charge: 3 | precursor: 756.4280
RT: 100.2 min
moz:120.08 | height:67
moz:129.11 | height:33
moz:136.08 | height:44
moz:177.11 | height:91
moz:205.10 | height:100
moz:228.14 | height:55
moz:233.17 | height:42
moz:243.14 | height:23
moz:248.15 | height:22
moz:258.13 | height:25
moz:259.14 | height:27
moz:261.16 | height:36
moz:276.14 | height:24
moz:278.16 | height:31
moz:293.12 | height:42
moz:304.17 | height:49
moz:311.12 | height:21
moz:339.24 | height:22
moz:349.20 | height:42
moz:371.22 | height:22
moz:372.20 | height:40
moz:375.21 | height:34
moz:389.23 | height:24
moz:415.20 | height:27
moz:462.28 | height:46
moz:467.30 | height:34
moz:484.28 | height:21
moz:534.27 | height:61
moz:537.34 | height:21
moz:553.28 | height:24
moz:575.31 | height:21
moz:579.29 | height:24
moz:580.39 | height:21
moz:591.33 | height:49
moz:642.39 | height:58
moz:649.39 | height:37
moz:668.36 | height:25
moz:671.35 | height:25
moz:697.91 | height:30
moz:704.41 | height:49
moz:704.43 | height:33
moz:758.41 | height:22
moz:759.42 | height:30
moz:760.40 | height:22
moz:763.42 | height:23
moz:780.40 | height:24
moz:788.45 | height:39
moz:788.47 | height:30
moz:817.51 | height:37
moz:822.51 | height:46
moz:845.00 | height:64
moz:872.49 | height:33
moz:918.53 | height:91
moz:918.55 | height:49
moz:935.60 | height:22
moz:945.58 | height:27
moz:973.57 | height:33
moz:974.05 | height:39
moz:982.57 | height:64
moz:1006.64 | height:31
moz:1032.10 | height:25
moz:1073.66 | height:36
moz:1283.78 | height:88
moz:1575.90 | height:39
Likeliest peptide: GFVQFIYEPIKQIIELAMK (99%)
PTMs: none | Bond coverage: 13 of 18 | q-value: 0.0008 | Taxon: Chlamydomonas reinhardtii | Neutral mass: 2266.262 Da | Order taken from the database: G1-F2, Y7-E8, P9-I10, K11-Q12, M18-K19
Assigned peaks: imm F at 120.08; a2 at 177.11; b2 at 205.10; y2 at 278.16; b3 at 304.17; PIK internal at 339.24; y3 at 349.20; FVQ internal at 375.21; b4-NH3 at 415.20; y4 at 462.28; PIKQ internal at 467.30; QIIE internal at 484.28; y9++ at 537.34; b5 at 579.29; PIKQI internal at 580.39; y5 at 591.33; y11++ at 642.39; y12-H2O++ at 697.91; y6 at 704.41; y13++ at 788.45; y7 at 817.51; y14++ at 845.00; y15++ at 918.53; y16-H2O++ at 973.57; y16-NH3++ at 974.05; y16++ at 982.57; y17++ at 1032.10; y9 at 1073.66; y11 at 1283.78; y13 at 1575.90

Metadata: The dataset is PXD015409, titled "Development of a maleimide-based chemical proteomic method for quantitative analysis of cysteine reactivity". Source species: Chlamydomonas reinhardtii. The study develops a chemical proteomic method that uses the thiol-specific probe N-propargylmaleimide to label reactive cysteines and quantify site-specific cysteine reactivity. The material is wild-type Chlamydomonas reinhardtii cells grown to mid-log phase. The peptides result from digestion with trypsin. What were the spectra measured on? TripleTOF 5600.